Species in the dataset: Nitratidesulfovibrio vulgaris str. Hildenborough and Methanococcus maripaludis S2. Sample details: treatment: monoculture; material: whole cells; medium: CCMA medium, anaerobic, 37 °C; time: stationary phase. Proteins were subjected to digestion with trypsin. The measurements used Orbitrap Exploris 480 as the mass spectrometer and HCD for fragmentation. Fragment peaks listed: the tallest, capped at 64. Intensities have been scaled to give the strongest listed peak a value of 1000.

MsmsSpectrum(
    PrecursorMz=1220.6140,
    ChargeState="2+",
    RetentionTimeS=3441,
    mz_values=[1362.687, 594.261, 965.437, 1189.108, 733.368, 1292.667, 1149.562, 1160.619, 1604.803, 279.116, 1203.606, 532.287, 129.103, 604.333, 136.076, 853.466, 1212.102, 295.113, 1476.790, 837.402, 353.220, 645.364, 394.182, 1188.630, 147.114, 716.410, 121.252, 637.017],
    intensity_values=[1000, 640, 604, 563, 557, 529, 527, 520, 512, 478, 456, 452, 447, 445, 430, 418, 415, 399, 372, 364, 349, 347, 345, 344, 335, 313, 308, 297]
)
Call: M[Oxidation]FVEALEEIAMDIAKEAADLSK (very high)
Chemical formula: C106H174N24O37S2
Mass error: +9.1 ppm
Intensity explained: 53%
Cleavages seen: 11 of 21
From protein: Archaeal histone A (HMmA, Q6M085)
Precursor neutral mass: 2439.213 Da
Assigned peaks:
| m/z | ion |
|---|---|
| 129.103 | y(1)-H2O |
| 147.114 | y(1) |
| 295.113 | b(2) |
| 394.182 | b(3) |
| 594.261 | b(5) |
| 604.333 | y(6) |
| 733.368 | y(7) |
| 965.437 | b(8) |
| 1149.562 | b(10) |
| 1160.619 | y(11) |
| 1212.102 | parent-NH3++ |
| 1362.687 | y(13) |
| 1604.803 | y(15) |